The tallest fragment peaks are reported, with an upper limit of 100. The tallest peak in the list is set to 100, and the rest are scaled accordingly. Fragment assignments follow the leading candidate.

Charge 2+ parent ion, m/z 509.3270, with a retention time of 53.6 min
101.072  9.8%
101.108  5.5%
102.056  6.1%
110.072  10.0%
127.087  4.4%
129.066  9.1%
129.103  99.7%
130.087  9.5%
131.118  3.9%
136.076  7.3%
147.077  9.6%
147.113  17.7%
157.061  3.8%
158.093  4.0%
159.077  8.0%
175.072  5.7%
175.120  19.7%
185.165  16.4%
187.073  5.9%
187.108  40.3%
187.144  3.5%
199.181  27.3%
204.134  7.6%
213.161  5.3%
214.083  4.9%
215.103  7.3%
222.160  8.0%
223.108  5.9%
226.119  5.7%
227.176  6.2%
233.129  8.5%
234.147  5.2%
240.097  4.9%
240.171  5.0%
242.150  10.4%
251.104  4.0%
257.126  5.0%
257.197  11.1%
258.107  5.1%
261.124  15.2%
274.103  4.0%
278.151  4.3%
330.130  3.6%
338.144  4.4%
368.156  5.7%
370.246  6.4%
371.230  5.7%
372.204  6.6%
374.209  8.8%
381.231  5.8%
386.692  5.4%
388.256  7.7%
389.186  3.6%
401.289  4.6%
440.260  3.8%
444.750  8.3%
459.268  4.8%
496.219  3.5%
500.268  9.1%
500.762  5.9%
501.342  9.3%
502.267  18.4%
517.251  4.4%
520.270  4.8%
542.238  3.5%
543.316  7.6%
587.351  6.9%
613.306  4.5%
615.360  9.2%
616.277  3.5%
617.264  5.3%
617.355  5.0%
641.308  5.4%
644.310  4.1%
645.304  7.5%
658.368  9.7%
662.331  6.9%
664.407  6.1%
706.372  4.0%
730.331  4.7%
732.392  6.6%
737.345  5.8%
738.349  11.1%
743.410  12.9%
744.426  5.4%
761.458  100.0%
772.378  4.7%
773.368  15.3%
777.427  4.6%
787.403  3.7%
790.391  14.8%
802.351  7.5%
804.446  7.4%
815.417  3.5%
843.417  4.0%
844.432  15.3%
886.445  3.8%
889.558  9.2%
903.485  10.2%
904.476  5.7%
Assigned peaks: {"761.458": "y6", "129.103": "y1-H2O", "502.267": "int PYIQ", "147.113": "y1", "257.197": "b2", "101.072": "Imm-Q", "130.087": "y1-NH3", "501.342": "y4", "889.558": "y7", "374.209": "int PYI", "388.256": "y3", "136.076": "Imm-Y", "370.246": "y3-H2O", "664.407": "y5", "381.231": "y6^2", "371.230": "y3-NH3", "101.108": "a1", "744.426": "y6-NH3", "240.171": "b2-NH3"}
Call: KKPYIQLK
Posterior probability: 99%
Alternative assignments: none close
Precursor mass error: +1.2 ppm; Bond coverage: 6 of 7; Protein: Ubiquitin carboxyl-terminal hydrolase 15 (USP15, Q9Y4E8); Position in protein: 401-408; Taxon: Homo sapiens

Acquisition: The biological source of the sample is Homo sapiens. Recorded for this sample: material: cell line; strain: PEO1. The proteins underwent trypsin digestion. Tandem mass spectra were obtained by HCD.